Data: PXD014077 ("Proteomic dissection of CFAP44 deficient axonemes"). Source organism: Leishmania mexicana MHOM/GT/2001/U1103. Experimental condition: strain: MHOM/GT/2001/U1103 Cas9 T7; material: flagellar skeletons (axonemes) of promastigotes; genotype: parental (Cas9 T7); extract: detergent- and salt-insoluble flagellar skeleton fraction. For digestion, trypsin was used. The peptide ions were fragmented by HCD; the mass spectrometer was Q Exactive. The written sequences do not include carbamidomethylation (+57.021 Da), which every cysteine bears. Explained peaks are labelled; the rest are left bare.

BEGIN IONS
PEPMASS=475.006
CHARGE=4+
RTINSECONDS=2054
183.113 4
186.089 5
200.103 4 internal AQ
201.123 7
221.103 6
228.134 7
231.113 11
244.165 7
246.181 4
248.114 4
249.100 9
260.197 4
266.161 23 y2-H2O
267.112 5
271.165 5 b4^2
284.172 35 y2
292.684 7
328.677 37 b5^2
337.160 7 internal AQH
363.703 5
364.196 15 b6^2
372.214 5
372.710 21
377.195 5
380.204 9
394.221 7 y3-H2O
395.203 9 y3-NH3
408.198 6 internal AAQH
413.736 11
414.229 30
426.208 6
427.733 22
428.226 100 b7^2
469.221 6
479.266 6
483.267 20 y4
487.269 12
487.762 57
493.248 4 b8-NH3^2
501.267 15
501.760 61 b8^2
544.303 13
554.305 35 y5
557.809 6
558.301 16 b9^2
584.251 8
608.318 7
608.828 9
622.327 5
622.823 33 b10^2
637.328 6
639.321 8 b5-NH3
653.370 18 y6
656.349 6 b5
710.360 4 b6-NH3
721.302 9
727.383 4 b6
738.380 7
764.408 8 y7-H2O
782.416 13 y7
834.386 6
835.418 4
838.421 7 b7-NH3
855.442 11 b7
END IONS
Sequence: RRVEN[Deamidated]AQFLEVAAQHK
Assignment confidence: 98%
Chemical formula: C82H133N27O25; Bonds covered: 10 of 15; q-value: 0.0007; Order taken from the database: R1-E4, A13-Q14, H15-K16